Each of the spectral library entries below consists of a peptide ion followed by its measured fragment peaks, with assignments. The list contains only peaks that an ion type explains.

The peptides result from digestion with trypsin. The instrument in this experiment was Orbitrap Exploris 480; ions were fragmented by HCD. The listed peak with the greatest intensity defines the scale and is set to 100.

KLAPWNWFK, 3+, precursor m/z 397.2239
101.108/7 a1
120.082/12 immonium F
129.103/40 y1-H2O
130.086/11 y1-NH3
141.103/4 AP-CO internal
147.114/22 y1
159.093/100 immonium W
169.099/9 AP internal
224.178/6 b2-H2O
242.188/3 b2
256.145/17 PW-CO internal
273.135/13 WN-CO internal
276.172/33 y2-H2O
284.142/13 PW internal
285.230/5 a3
294.183/36 y2
296.198/7 b3-NH3
301.131/15 WN internal
306.162/7 WF-CO internal
313.225/27 b3
334.156/4 WF internal
355.179/3 APW internal
382.284/3 a4
392.267/5 b4-H2O
393.256/3 b4-NH3
410.278/23 b4
430.711/9 y6-NH3^2
439.224/4 y6^2
448.201/9 NWF internal
480.261/22 y3
577.280/22 y4-NH3
594.305/36 y4
693.377/2 b6-NH3
763.364/8 y5-NH3
780.386/5 y5
How sure: near certain, 99%

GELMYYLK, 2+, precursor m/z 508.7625
102.056/17 immonium E
104.053/9 immonium M
129.103/21 y1-H2O
130.087/12 y1-NH3
136.076/17 immonium Y
147.114/32 y1
159.077/93 a2
187.072/94 b2
217.138/19 LM-CO internal
242.187/7 y2-H2O
245.133/13 LM internal
249.162/6 YL-CO internal
260.199/40 y2
267.118/8 MY-CO internal
272.165/5 a3
277.155/2 YL internal
282.146/3 b3-H2O
295.113/22 MY internal
299.141/12 YY-CO internal
300.157/23 b3
327.135/20 YY internal
359.189/2 y5^2
408.197/25 LMY internal
423.263/36 y3
440.220/10 YYL internal
458.177/38 MYY internal
571.261/13 LMYY internal
586.327/89 y4
717.368/100 y5
830.452/83 y6
941.487/3 y7-H2O
How sure: near certain, 99%

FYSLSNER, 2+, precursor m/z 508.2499
120.081/85 immonium F
136.076/43 immonium Y
175.120/13 y1
283.146/49 a2
311.139/9 b2
344.174/3 y6-H2O^2
380.164/4 b3-H2O
398.175/2 b3
505.239/16 y4
618.323/16 y5
687.338/5 y6-H2O
688.332/4 y6-NH3
705.356/100 y6
868.422/18 y7
How sure: near certain, 99%